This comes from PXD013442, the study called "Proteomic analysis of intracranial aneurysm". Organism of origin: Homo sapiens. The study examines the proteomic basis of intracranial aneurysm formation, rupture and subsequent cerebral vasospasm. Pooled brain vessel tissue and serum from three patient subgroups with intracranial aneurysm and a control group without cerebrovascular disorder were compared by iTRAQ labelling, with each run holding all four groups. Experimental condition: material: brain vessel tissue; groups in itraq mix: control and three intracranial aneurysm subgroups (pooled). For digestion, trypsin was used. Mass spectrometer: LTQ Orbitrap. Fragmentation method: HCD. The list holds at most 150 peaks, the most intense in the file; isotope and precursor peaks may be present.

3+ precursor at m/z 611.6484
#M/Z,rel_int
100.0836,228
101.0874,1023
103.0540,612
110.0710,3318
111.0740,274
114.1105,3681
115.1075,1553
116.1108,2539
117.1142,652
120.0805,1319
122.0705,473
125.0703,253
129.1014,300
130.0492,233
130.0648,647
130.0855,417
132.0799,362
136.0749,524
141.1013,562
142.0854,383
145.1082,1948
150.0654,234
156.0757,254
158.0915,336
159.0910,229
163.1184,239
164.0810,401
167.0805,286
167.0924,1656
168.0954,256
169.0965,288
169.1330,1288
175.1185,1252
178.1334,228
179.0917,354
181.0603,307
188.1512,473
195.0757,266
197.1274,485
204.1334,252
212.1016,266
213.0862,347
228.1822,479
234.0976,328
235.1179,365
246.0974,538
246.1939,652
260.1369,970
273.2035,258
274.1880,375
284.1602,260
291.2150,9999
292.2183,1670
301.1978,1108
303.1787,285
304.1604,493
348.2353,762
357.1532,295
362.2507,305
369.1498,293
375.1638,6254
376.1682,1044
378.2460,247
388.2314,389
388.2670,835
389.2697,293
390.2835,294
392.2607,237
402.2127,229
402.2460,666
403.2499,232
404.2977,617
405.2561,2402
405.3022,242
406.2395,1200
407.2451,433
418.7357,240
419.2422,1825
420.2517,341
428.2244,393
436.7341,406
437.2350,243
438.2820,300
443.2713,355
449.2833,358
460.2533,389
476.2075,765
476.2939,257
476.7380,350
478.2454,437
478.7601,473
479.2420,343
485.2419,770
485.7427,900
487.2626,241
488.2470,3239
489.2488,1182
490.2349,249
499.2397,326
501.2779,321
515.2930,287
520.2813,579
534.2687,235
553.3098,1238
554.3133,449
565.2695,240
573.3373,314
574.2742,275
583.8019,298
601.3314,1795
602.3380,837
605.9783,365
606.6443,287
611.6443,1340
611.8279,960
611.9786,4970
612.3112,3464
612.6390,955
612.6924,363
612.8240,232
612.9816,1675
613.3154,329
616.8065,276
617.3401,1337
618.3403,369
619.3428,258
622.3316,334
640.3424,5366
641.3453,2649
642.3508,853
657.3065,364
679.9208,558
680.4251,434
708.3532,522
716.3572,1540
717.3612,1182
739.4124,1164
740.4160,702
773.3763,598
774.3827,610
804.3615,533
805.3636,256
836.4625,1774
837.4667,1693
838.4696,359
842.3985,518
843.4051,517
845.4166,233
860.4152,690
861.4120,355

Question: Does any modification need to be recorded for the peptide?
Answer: Yes, record an iTRAQ 4-plex tag on the N-terminus, deamidation on N5 and an iTRAQ 4-plex tag on K14.

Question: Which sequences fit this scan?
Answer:
  (itraq4)-DDILN(deam)GSHPVSFDK(itraq4)	0.99

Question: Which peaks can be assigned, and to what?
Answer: {"291.2150": "y1", "375.1638": "b2", "640.3424": "y4", "114.1105": "reporter ion", "110.0710": "immonium H", "488.2470": "b3", "641.3453": "y4 isotope", "116.1108": "reporter ion", "145.1082": "whole tag", "601.3314": "b4", "836.4625": "y6", "837.4667": "y6 isotope", "292.2183": "y1 isotope", "115.1075": "reporter ion", "716.3572": "b5", "611.6443": "precursor^3", "120.0805": "immonium F", "169.1330": "int. PV-CO", "553.3098": "y3", "406.2395": "y2", "489.2488": "b3 isotope", "717.3612": "b5 isotope", "739.4124": "y5", "376.1682": "b2 isotope", "260.1369": "b1", "642.3508": "y4 2nd isotope", "602.3380": "b4 isotope", "740.4160": "y5 isotope", "860.4152": "b7", "117.1142": "reporter ion", "773.3763": "b6", "842.3985": "b7-H2O", "843.4051": "b7-H2O isotope", "197.1274": "int. PV", "554.3133": "y3 isotope", "407.2451": "y2 isotope", "388.2314": "y2-H2O", "460.2533": "a3", "274.1880": "y1-NH3", "605.9783": "precursor-NH3^3", "235.1179": "int. HP", "838.4696": "y6 2nd isotope", "861.4120": "b7 isotope", "622.3316": "y4-H2O", "499.2397": "b8^2", "573.3373": "a4", "357.1532": "b2-H2O", "616.8065": "y10^2", "111.0740": "immonium H isotope", "284.1602": "int. PVS", "273.2035": "y1-H2O", "490.2349": "b8-H2O^2", "487.2626": "y7^2", "418.7357": "y6^2"}